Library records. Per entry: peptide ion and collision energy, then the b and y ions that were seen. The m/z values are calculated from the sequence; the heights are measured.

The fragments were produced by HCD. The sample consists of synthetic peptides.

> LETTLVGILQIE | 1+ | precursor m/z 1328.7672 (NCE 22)
672.393 / 298 <y6>
714.403 / 327 <b7>
827.487 / 673 <b8>
940.571 / 624 <b9>
1068.630 / 873 <b10>
1181.714 / 999 <b11>

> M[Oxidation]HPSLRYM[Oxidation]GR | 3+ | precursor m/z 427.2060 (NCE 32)
175.119 / 89 <y1>
232.140 / 23 <y2>
285.102 / 142 <b2>
406.216 / 81 <y6 2+>
449.732 / 46 <y7 2+>
498.258 / 999 <y8 2+>
524.739 / 23 <b8 2+>
542.239 / 12 <y4>
566.788 / 64 <y9 2+>
698.340 / 7 <y5>

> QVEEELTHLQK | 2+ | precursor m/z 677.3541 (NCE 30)
147.113 / 297 <y1>
228.134 / 334 <b2>
275.171 / 271 <y2>
357.177 / 118 <b3>
388.255 / 270 <y3>
486.219 / 27 <b4>
499.269 / 89 <y8 2+>
525.314 / 375 <y4>
540.272 / 16 <b9 2+>
563.791 / 132 <y9 2+>
604.301 / 68 <b10 2+>
613.325 / 82 <y10 2+>
615.262 / 27 <b5>
626.362 / 530 <y5>
739.446 / 430 <y6>
868.489 / 396 <y7>
966.453 / 54 <b8>
997.531 / 448 <y8>
1079.537 / 138 <b9>
1126.574 / 999 <y9>
1207.595 / 24 <b10>
1225.642 / 72 <y10>

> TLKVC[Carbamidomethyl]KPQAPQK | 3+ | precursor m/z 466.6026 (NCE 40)
147.113 / 548 <y1>
215.139 / 235 <b2>
275.171 / 87 <y2>
334.690 / 115 <y6 2+>
343.234 / 90 <b3>
372.224 / 844 <y3>
398.737 / 52 <y7 2+>
442.302 / 129 <b4>
443.261 / 331 <y4>
478.753 / 219 <y8 2+>
528.287 / 216 <y9 2+>
571.320 / 62 <y5>
592.334 / 247 <y10 2+>
668.373 / 999 <y6>
796.468 / 270 <y7>
956.498 / 218 <y8>
1055.567 / 81 <y9>

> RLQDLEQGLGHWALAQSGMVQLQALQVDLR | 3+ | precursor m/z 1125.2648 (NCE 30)
175.119 / 125 <y1>
288.203 / 625 <y2>
398.251 / 45 <b3>
403.230 / 144 <y3>
502.298 / 96 <y4>
513.278 / 257 <b4>
624.328 / 563 <b11 2+>
630.357 / 236 <y5>
717.368 / 462 <b12 2+>
743.441 / 177 <y6>
752.886 / 999 <b13 2+>
755.405 / 124 <b6>
809.428 / 619 <b14 2+>
814.478 / 241 <y7>
844.947 / 392 <b15 2+>
883.463 / 115 <b7>
908.976 / 340 <b16 2+>
940.485 / 68 <b8>
942.537 / 269 <y8>
952.492 / 232 <b17 2+>
981.003 / 122 <b18 2+>
1046.523 / 236 <b19 2+>
1053.569 / 174 <b9>
1055.621 / 282 <y9>
1096.057 / 228 <b20 2+>
1110.590 / 202 <b10>
1132.602 / 48 <y20 2+>
1160.087 / 110 <b21 2+>
1183.679 / 342 <y10>
1216.629 / 113 <b22 2+>
1217.655 / 184 <y22 2+>
1247.649 / 172 <b11>
1280.658 / 94 <b23 2+>
1282.748 / 215 <y11>
1413.788 / 96 <y12>
1470.810 / 179 <y13>
1557.842 / 283 <y14>
1685.900 / 118 <y15>
1756.937 / 114 <y16>
1870.021 / 76 <y17>

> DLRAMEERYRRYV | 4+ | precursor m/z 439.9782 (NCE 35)
118.086 / 224 <y1>
193.113 / 14 <b3 2+>
229.118 / 107 <b2>
281.150 / 24 <y2>
304.844 / 93 <y6 3+>
347.858 / 999 <y7 3+>
378.711 / 46 <y5 2+>
385.219 / 114 <b3>
434.552 / 35 <y9 3+>
437.251 / 34 <y3>
456.257 / 128 <b4>
456.762 / 26 <y6 2+>
458.231 / 203 <y10 3+>
492.921 / 99 <b11 3+>
510.265 / 60 <y11 3+>
521.283 / 40 <y7 2+>
585.804 / 33 <y8 2+>
686.843 / 27 <y10 2+>
716.340 / 269 <b6>

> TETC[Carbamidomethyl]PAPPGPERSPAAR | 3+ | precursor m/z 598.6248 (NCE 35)
175.119 / 44 <y1>
231.098 / 152 <b2>
329.193 / 9 <y6 2+>
332.145 / 46 <b3>
414.246 / 9 <y4>
442.241 / 4 <y8 2+>
470.752 / 5 <y9 2+>
492.176 / 9 <b4>
501.278 / 10 <y5>
519.278 / 35 <y10 2+>
567.804 / 307 <y11 2+>
603.323 / 90 <y12 2+>
651.849 / 999 <y13 2+>
657.379 / 6 <y6>
731.865 / 143 <y14 2+>
782.388 / 223 <y15 2+>

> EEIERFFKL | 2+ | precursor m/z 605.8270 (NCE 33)
132.102 / 162 <y1>
259.092 / 701 <b2>
260.197 / 642 <y2>
372.177 / 46 <b3>
407.265 / 75 <y3>
420.242 / 90 <y6 2+>
476.784 / 196 <y7 2+>
540.280 / 319 <b8 2+>
541.306 / 80 <y8 2+>
657.320 / 213 <b5>
710.435 / 260 <y5>
804.389 / 408 <b6>
839.477 / 631 <y6>
951.457 / 999 <b7>
952.561 / 935 <y7>
1079.552 / 260 <b8>
1081.604 / 165 <y8>

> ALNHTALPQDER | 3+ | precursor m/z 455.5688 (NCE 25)
175.119 / 25 <y1>
185.128 / 16 <b2>
274.127 / 3 <y4 2+>
304.162 / 172 <y2>
304.661 / 35 <b6 2+>
322.654 / 999 <y5 2+>
361.203 / 20 <b7 2+>
379.196 / 25 <y6 2+>
409.730 / 15 <b8 2+>
419.188 / 132 <y3>
436.230 / 19 <b4>
533.767 / 3 <y9 2+>
537.278 / 67 <b5>
547.247 / 185 <y4>
590.789 / 42 <y10 2+>
608.315 / 488 <b6>
644.300 / 776 <y5>
647.331 / 17 <y11 2+>
721.399 / 368 <b7>
757.384 / 13 <y6>
828.421 / 8 <y7>
929.469 / 10 <y8>

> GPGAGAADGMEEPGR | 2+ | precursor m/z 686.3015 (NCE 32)
155.081 / 245 <b2>
175.119 / 82 <y1>
212.103 / 398 <b3>
283.140 / 293 <b4>
329.193 / 624 <y3>
340.162 / 165 <b5>
411.199 / 144 <b6>
458.236 / 146 <y4>
482.236 / 45 <b7>
587.278 / 129 <y5>
597.263 / 45 <b8>
657.791 / 108 <y14 2+>
718.319 / 85 <y6>
775.340 / 813 <y7>
890.367 / 536 <y8>
961.404 / 757 <y9>
1032.442 / 328 <y10>
1089.463 / 999 <y11>
1160.500 / 190 <y12>
1217.521 / 456 <y13>

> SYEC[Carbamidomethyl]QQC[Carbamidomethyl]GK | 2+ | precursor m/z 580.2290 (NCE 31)
147.113 / 124 <y1>
204.134 / 186 <y2>
251.103 / 433 <b2>
364.165 / 313 <y3>
380.145 / 130 <b3>
492.223 / 179 <y4>
620.282 / 156 <y5>
780.313 / 591 <y6>
909.355 / 999 <y7>

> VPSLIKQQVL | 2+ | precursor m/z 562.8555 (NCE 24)
132.102 / 67 <y1>
197.128 / 138 <b2>
231.170 / 77 <y2>
284.160 / 40 <b3>
397.245 / 79 <b4>
447.774 / 205 <b8 2+>
487.287 / 26 <y4>
497.308 / 490 <b9 2+>
510.329 / 184 <b5>
513.321 / 999 <y9 2+>
615.382 / 141 <y5>
638.424 / 22 <b6>
728.466 / 151 <y6>
766.482 / 21 <b7>
841.551 / 57 <y7>
894.541 / 159 <b8>
928.583 / 276 <y8>
993.609 / 42 <b9>
1025.635 / 68 <y9>

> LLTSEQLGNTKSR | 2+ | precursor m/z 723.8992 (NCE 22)
175.119 / 53 <y1>
227.175 / 197 <b2>
262.151 / 104 <y2>
328.223 / 85 <b3>
390.246 / 51 <y3>
452.254 / 22 <y8 2+>
491.294 / 47 <y4>
516.775 / 31 <y9 2+>
544.298 / 78 <b5>
560.291 / 182 <y10 2+>
605.337 / 65 <y5>
610.815 / 999 <y11 2+>
662.358 / 480 <y6>
667.357 / 185 <y12 2+>
672.356 / 125 <b6>
775.442 / 241 <y7>
785.440 / 105 <b7>
903.501 / 252 <y8>
956.505 / 26 <b9>
1032.543 / 82 <y9>
1057.552 / 29 <b10>
1119.575 / 139 <y10>
1185.647 / 24 <b11>
1220.623 / 189 <y11>
1272.679 / 33 <b12>